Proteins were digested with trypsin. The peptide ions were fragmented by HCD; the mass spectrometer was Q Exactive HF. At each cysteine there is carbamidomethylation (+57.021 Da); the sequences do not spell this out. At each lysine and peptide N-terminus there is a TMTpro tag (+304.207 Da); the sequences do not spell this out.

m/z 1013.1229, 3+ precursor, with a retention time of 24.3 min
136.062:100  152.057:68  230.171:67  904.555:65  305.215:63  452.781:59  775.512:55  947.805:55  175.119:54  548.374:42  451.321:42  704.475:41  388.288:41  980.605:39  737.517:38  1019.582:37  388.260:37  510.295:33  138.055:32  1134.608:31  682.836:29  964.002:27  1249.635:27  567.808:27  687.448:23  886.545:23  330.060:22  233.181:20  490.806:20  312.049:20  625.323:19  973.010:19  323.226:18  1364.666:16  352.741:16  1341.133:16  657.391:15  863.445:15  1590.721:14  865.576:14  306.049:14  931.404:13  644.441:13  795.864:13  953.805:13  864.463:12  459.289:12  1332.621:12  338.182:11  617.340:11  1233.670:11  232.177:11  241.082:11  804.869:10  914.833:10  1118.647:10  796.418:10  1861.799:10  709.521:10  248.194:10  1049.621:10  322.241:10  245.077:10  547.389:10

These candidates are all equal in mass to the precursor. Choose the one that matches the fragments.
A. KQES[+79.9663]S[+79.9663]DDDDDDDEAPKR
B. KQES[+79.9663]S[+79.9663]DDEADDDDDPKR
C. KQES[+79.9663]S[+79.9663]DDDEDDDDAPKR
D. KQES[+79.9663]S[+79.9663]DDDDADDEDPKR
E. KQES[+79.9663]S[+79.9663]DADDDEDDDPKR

A: KQES[+79.9663]S[+79.9663]DDDDDDDEAPKR.

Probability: 0.99
Annotated peaks: y5 = 904.555, cleaved tag = 305.215, y5++ = 452.781, y4 = 775.512, y1 = 175.119, y3 = 704.475, b1 = 737.517, y6 = 1019.582, y4++ = 388.260, y6++ = 510.295, y7 = 1134.608, y9++ = 682.836, y8 = 1249.635, y7++ = 567.808, y3-NH3 = 687.448, y5-H2O = 886.545, y8++ = 625.323, y9 = 1364.666, y3++ = 352.741, b2 = 865.576, a1 = 709.521